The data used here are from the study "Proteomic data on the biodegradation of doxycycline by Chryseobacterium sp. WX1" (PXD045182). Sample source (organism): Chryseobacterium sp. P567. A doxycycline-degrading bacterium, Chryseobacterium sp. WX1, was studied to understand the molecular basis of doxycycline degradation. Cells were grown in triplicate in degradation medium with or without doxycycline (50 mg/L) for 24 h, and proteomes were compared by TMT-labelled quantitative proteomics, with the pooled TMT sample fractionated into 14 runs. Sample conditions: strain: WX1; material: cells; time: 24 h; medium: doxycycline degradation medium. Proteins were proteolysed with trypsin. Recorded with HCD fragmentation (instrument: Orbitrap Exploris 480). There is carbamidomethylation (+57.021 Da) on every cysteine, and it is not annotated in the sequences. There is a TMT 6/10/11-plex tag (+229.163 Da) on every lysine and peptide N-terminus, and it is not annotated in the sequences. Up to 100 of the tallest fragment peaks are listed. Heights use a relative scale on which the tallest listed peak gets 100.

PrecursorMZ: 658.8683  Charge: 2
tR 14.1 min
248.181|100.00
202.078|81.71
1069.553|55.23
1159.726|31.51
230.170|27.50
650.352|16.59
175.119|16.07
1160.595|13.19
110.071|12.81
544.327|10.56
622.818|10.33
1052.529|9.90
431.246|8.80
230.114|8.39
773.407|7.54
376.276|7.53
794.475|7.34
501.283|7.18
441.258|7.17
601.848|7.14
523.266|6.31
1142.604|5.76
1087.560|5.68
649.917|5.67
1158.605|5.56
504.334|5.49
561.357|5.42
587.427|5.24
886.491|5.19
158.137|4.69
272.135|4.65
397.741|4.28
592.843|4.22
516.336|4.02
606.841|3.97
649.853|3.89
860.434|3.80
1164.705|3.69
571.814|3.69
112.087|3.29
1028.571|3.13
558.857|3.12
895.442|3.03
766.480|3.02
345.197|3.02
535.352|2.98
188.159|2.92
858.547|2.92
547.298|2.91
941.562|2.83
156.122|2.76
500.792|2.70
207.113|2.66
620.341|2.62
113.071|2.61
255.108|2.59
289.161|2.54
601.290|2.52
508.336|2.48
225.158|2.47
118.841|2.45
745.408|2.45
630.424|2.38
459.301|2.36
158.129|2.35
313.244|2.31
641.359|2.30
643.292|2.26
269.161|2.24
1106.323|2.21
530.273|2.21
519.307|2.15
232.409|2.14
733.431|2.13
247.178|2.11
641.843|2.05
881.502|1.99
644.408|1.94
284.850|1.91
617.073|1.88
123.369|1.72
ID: NSIIHSFNR
Confidence in the match: high
PTMs: only the fixed ones; Molecular formula: C55[13C]4H94N17[15N]O16; Monoisotopic mass: 1315.7200 Da; Share of listed intensity explained: 26%; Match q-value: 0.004; Measured neutral mass: 1315.722 Da; Stretches of unproven order: N1-S2, I4-H5
Interpreted peaks: 175.119 is y1 | 289.161 is y2 | 523.266 is y4 | 773.407 is y6 | 886.491 is y7 | 431.246 is b2 | 544.327 is b3 | 794.475 is b5 | 397.741 is b5++ | 881.502 is b6 | 441.258 is b6++ | 1028.571 is b7 | 1142.604 is b8 | 571.814 is b8++ | 272.135 is y2-NH3 | 643.292 is y5-NH3 | 516.336 is a3 | 766.480 is a5 | 649.853 is parent-H2O++ | 650.352 is parent-NH3++ | 110.071 is H immonium | 112.087 is R-NH3 immonium | 230.170 is tag ion